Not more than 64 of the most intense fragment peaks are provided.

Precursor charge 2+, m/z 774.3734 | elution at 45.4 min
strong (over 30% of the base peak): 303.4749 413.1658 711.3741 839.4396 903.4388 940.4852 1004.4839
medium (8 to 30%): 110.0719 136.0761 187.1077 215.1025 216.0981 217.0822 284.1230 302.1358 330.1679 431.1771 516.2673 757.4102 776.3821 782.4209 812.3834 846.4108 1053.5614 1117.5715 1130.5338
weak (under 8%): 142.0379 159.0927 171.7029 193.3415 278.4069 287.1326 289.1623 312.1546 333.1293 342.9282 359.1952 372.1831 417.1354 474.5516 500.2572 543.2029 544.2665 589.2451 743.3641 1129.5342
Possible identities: {"DVSEITGAPEM(+15.99)LGGR": "99%"}
Modifications: oxidation on M11 | Calculated monoisotopic mass: 1546.7297 Da | Cleavages seen: 7 of 14 | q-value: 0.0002 | Residues the ladder does not order: D1-V2, A8-L12, G13-R15
Assignments:
187.1077	a2
215.1025	b2
217.0822	internal SE
284.1230	b3-H2O
289.1623	y3
302.1358	b3
312.1546	internal SEI-H2O
330.1679	internal SEI
413.1658	b4-H2O
431.1771	b4
516.2673	a5
544.2665	b5
711.3741	y7-CH4SO
782.4209	y8-CH4SO
839.4396	y9-CH4SO
846.4108	y8
903.4388	y9
940.4852	y10-CH4SO
1004.4839	y10
1117.5715	y11

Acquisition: The origin of the sample is Drosophila melanogaster. Conditions of this sample: material: cultured cells; medium: Schneider's Drosophila medium; time: 48 h. Digestion: trypsin. Run on Q Exactive HF, fragmented with HCD.